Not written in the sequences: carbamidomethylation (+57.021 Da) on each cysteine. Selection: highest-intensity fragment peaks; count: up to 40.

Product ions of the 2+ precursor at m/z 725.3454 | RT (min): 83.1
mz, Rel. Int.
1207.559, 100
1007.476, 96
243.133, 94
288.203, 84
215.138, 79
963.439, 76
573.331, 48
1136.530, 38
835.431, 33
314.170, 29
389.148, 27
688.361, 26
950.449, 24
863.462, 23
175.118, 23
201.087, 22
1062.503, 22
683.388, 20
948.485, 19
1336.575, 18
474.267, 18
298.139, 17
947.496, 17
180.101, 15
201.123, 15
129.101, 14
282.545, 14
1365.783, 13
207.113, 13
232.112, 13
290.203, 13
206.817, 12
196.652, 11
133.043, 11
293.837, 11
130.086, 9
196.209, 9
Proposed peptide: LEAEGDFDVADLR (very strong)
Share of listed intensity explained: 65%
Backbone bonds with an ion: 11 of 12
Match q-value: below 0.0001
From protein: Regulator of G-protein signaling 9-binding protein (RGS9BP, Q6ZS82)
Position in protein: 136-148
Species: Homo sapiens
Observed mass: 1448.676 Da
Fragment assignments:
| m/z | ion |
|---|---|
| 175.118 | y1 |
| 201.087 | internal EA |
| 215.138 | a2 |
| 243.133 | b2 |
| 288.203 | y2 |
| 314.170 | b3 |
| 474.267 | y4 |
| 573.331 | y5 |
| 688.361 | y6 |
| 835.431 | y7 |
| 950.449 | y8 |
| 1007.476 | y9 |
| 1136.530 | y10 |
| 1207.559 | y11 |
| 1336.575 | y12 |

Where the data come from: Sample: Homo sapiens. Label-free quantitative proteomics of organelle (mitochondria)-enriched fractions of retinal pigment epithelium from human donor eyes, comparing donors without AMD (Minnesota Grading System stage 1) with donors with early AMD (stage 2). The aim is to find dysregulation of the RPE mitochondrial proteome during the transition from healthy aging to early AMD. Sample conditions: material: retinal pigment epithelium, organelle-enriched fraction; clinical group: early AMD (Minnesota Grading System stage 2). Digested with trypsin. Tandem mass spectra were obtained on Orbitrap Fusion Lumos.